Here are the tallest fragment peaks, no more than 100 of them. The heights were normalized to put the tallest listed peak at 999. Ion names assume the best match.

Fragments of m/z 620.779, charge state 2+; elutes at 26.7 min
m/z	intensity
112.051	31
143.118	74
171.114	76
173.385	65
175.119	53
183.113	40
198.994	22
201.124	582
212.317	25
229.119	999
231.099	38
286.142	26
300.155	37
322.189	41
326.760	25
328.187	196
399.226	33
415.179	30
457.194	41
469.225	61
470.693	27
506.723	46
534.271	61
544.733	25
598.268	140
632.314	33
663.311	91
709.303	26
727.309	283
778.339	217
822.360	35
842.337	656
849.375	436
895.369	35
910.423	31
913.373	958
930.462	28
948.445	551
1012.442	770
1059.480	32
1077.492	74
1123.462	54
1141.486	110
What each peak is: 143.118 = int(VA-CO), 171.114 = int(VA), 175.119 = y1, 201.124 = a2, 229.119 = b2, 286.142 = int(VAD), 300.155 = int(EVA), 322.189 = y2, 328.187 = b3, 399.226 = b4, 457.194 = y7 2+, 469.225 = y3, 506.723 = y8 2+, 534.271 = y4-CH4SO, 598.268 = y4, 663.311 = y5-CH4SO, 709.303 = y5-H2O, 727.309 = y5, 778.339 = y6-CH4SO, 842.337 = y6, 849.375 = y7-CH4SO, 895.369 = y7-H2O, 913.373 = y7, 948.445 = y8-CH4SO, 1012.442 = y8, 1077.492 = y9-CH4SO, 1141.486 = y9
Candidate peptides:
#1 VEVADEEM[Oxidation]FR, 0.99
Modified residues: oxidation on M8 | Elemental formula: C52H81N13O20S | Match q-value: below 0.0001 | Organism: Ferrimicrobium acidiphilum | Precursor neutral mass: 1239.543 Da

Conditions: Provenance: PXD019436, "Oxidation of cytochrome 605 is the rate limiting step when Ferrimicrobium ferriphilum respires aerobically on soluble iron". Sample organism: Ferrimicrobium acidiphilum DSM 19497. Conditions of this sample: strain: DSM 19497; material: cells. Digestion of the proteins employed trypsin. Fragmentation was carried out by HCD, with Orbitrap Fusion as the instrument.